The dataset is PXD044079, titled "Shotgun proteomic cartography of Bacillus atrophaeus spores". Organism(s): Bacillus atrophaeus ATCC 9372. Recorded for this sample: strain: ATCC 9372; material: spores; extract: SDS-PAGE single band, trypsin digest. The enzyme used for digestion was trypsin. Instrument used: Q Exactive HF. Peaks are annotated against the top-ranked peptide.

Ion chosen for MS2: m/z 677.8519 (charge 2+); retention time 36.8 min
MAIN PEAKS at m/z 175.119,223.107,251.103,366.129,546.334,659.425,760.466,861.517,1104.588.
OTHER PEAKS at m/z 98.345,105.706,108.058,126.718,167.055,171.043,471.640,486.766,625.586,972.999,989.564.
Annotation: 175.119 = y1, 223.107 = a2, 251.103 = b2, 366.129 = b3, 546.334 = y5, 659.425 = y6, 760.466 = y7, 861.517 = y8, 989.564 = y9, 1104.588 = y10
Candidates:
- SYDQTTIGSVKR, almost certain
PTMs: none; Theoretical neutral mass: 1353.6888 Da; Bond coverage: 7 of 11; Protein's organism: Bacillus atrophaeus; Precursor neutral mass: 1353.689 Da